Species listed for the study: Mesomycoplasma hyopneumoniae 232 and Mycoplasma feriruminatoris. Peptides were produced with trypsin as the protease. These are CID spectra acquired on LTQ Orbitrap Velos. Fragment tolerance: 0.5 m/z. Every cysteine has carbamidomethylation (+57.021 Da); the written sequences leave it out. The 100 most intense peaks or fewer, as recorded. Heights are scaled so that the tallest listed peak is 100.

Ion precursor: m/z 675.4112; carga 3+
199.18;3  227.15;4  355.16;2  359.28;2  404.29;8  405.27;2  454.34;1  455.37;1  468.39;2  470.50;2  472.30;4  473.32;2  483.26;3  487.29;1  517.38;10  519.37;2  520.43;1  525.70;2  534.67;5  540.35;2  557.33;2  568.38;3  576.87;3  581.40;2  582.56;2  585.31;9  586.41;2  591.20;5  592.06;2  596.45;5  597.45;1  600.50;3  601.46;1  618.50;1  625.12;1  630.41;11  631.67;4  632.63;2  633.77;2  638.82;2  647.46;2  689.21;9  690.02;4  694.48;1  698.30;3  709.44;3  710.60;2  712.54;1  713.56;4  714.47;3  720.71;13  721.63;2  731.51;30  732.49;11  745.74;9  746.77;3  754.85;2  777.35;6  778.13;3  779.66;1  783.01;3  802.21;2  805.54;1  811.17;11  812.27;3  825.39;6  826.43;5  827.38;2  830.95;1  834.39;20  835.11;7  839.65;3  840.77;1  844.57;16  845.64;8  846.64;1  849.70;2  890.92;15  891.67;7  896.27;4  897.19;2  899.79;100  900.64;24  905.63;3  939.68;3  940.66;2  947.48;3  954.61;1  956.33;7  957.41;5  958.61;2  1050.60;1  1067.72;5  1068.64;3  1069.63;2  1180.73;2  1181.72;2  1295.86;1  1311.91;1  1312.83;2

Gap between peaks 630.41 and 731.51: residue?
The spacing comes out at 101.10. That corresponds to threonine (T), residue mass 101.05.

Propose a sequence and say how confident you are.
ILMNLKPEQILTLLGLSK
Reliability: 0.99

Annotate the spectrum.
199.18 -> a2; 227.15 -> b2; 404.29 -> y4; 405.27 -> y4+i; 472.30 -> b4; 473.32 -> b4+i; 517.38 -> y5; 568.38 -> b5-NH3; 585.31 -> b5; 586.41 -> b5+i; 630.41 -> y6; 689.21 -> b12-H2O(2+); 720.71 -> y13(2+); 731.51 -> y7; 732.49 -> y7+i; 745.74 -> b13-H2O(2+); 811.17 -> b14(2+); 834.39 -> y15(2+); 839.65 -> b15(2+); 844.57 -> y8; 845.64 -> y8+i; 890.92 -> y16-H2O(2+) or y16-NH3(2+); 896.27 -> b16(2+); 899.79 -> y16(2+); 956.33 -> y17(2+); 1180.73 -> b10; 1181.72 -> b10+i

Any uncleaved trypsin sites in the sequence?
No, none.

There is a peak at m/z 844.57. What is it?
That peak, m/z 844.57, is y8: the last 8 residues (LTLLGLSK), charge 1+.